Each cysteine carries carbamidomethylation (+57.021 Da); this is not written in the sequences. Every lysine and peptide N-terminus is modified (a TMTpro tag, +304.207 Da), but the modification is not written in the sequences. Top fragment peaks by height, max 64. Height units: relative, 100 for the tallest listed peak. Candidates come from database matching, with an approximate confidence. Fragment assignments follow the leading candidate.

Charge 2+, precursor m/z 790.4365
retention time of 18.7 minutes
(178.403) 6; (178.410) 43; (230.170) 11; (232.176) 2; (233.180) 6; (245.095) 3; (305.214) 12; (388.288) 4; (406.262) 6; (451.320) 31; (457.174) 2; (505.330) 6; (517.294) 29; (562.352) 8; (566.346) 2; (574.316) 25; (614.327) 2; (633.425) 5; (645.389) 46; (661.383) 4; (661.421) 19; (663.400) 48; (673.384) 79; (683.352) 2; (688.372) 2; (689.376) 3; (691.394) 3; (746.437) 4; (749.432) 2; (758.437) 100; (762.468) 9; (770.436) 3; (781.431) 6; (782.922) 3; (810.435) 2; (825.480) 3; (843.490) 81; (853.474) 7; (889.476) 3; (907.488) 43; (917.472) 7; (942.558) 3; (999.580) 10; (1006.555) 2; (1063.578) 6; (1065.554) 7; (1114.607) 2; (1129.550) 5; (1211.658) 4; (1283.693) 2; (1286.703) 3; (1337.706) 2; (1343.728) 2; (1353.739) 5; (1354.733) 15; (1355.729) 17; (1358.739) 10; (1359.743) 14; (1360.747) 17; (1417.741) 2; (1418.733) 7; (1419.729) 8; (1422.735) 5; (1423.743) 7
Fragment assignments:
245.095,int. PM(ox)
305.214,intact tag
451.320,y1
457.174,int. PM(ox)PD
517.294,b2
566.346,y2
574.316,b3
645.389,y3-H2O
663.400,y3
673.384,b4
746.437,y4-CH4SO
758.437,precursor-CH4SO++
770.436,b5
781.431,precursor-H2O++
810.435,y4
843.490,y5-CH4SO
853.474,b6-CH4SO
889.476,y5-H2O
907.488,y5
917.472,b6
942.558,y6-CH4SO
999.580,y7-CH4SO
1006.555,y6
1063.578,y7
1065.554,b8-CH4SO
1114.607,y8-CH4SO
1129.550,b8
Likeliest peptide: PDGVPM(ox)PDK
Chance of being right: 99%
Mods: oxidation on M6
Calculated mass: 1578.8573 Da
Explained intensity: 68%
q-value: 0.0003
Precursor neutral mass: 1578.858 Da
Stretches of unproven order: P1-D2

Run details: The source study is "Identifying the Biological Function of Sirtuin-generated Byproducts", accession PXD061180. In terms of species, the sample is from Homo sapiens. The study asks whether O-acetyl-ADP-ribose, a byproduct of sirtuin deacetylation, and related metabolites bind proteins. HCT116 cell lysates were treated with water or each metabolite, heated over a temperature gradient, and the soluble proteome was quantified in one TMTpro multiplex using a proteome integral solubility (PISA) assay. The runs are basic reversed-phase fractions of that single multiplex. The digestion used trypsin. Instrument: Orbitrap Fusion Lumos, HCD.